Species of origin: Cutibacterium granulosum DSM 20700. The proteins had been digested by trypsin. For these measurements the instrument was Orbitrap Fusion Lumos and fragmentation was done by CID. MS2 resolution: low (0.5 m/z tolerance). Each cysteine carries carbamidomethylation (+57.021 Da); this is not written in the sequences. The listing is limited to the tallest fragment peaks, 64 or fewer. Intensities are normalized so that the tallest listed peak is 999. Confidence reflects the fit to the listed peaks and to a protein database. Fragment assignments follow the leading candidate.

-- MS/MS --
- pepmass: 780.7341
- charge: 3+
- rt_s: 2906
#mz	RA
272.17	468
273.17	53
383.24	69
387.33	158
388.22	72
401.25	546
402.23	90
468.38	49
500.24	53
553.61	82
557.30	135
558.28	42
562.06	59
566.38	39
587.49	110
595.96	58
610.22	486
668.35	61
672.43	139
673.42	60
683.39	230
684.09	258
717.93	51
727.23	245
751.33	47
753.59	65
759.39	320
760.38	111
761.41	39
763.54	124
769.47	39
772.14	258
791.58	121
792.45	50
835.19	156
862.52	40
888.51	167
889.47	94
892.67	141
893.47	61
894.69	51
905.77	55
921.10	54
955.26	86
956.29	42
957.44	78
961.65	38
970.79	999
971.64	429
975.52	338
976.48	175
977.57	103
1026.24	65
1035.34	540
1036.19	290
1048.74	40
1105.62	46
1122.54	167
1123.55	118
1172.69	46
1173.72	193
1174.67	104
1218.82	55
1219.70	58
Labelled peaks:
y2 +PR: 272.17
y3 +E: 401.25
y4 +V: 500.24
y5 +G: 557.30
y6 +D: 672.43
y7 +S: 759.39
y8 +E: 888.51
y9 +S: 975.52
y10 +F: 1122.54
b8: 862.52
b10 +DA: 1048.74
b11 +G: 1105.62
b11(2+): 553.61
b12 +L: 1218.82
b12(2+): 610.22
b13(2+) +F: 683.39
b14(2+) +S: 727.23
b16(2+) +ES: 835.19
b17(2+) +D: 892.67
b18(2+) +G: 921.10
b19(2+) +V: 970.79
b20(2+) +E: 1035.34
y3-H2O: 383.24
y9-H2O: 957.44
b14-H2O(2+): 717.93
b19-H2O(2+): 961.65
a7: 763.54
b7 or b15(2+): 791.58
y3 M+1: 402.23
y5 M+1: 558.28
y7 M+1: 760.38
y8 M+1: 889.47
y9 M+1: 976.48
y10 M+1: 1123.55
Top hit: KIVHDVVADAGLFSESDGVEPR (99%)
Mass error: +2.0 ppm | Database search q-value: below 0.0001 | Stretches of unproven order: K1-A8, D9-A10, P21-R22